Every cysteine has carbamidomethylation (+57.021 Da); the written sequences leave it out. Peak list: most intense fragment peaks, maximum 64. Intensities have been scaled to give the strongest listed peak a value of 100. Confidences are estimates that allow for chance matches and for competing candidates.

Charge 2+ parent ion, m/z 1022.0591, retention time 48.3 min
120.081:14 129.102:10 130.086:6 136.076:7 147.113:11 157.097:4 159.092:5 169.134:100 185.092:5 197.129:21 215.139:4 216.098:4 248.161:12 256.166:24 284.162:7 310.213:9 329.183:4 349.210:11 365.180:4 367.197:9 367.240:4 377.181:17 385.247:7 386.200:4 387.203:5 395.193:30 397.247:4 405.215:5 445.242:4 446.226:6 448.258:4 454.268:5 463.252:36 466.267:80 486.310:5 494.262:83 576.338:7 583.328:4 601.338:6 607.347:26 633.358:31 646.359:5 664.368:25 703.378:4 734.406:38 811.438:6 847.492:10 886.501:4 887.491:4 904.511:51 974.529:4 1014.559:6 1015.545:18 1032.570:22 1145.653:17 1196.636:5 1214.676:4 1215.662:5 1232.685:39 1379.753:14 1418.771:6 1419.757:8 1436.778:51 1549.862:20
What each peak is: 147.113 y(1); 248.161 y(2); 349.210 y(3); 463.252 y(4); 576.338 y(5); 633.358 y(6); 734.406 y(7); 847.492 y(8); 904.511 y(9); 1032.570 y(10); 1145.653 y(11); 1232.685 y(12); 1379.753 y(13); 1436.778 y(14); 1549.862 y(15); 395.193 b(4); 494.262 b(5); 607.347 b(6); 664.368 b(7); 811.438 b(8); 1196.636 b(12); 129.102 y(1)-H2O; 130.086 y(1)-NH3; 445.242 y(4)-H2O; 446.226 y(4)-NH3; 886.501 y(9)-H2O; 887.491 y(9)-NH3; 1014.559 y(10)-H2O; 1015.545 y(10)-NH3; 1214.676 y(12)-H2O; 1215.662 y(12)-NH3; 1418.771 y(14)-H2O; 1419.757 y(14)-NH3; 377.181 b(4)-H2O; 646.359 b(7)-H2O; 367.197 a(4); 466.267 a(5); 157.097 int SP-CO; 169.134 int PV-CO; 185.092 int SP; 197.129 int PV; 215.139 int LT; 216.098 int NT; 284.162 int VSP; 310.213 int PVL; 329.183 int SLQ; 385.247 int LTGI; 397.247 int SPVL; 405.215 int LGFS; 601.338 int PVLGFS; 120.081 immonium F
ID: (pyro)-QVSPVLGFSLQGLTGINTTK
Confidence: confident
Mods: cyclisation to pyroglutamate on the N-terminus | Formula: C92H151N23O29 | Calculated monoisotopic mass: 2042.1048 Da | Precursor error: -0.6 ppm | Residues the ladder does not order: Q1-P4

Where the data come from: The digestion used trypsin. Instrument and fragmentation method: Q Exactive HF, HCD.